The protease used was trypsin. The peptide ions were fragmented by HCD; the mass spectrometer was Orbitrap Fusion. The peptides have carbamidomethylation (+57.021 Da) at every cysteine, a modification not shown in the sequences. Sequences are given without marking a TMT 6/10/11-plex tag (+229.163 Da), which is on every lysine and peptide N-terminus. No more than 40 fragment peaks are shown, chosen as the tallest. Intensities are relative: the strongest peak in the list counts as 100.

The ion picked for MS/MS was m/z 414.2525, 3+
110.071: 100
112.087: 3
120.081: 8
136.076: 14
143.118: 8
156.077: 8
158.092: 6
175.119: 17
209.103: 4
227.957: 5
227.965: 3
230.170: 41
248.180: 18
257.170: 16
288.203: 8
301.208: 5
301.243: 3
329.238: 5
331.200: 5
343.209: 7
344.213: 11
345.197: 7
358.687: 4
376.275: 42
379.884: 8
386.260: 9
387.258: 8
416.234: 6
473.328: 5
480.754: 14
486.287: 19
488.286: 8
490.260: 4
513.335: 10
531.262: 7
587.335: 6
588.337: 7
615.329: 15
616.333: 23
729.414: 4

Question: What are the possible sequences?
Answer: NAAELHK (prob. 95%)

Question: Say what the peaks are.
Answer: 110.071 is H immonium, 230.170 is cleaved tag, 257.170 is y2^2+, 344.213 is b1, 376.275 is y1, 387.258 is a2, 486.287 is b3, 513.335 is y2, 587.335 is a4, 615.329 is b4

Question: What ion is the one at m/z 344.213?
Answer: The annotation at m/z 344.213 is b1, which stands for the first residue (N), charge 1+.

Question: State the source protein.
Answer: Glucosidase 2 subunit beta (GCS2beta, Q9VJD1), residues 143 to 149.

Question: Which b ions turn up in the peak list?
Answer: b1, b3 and b4.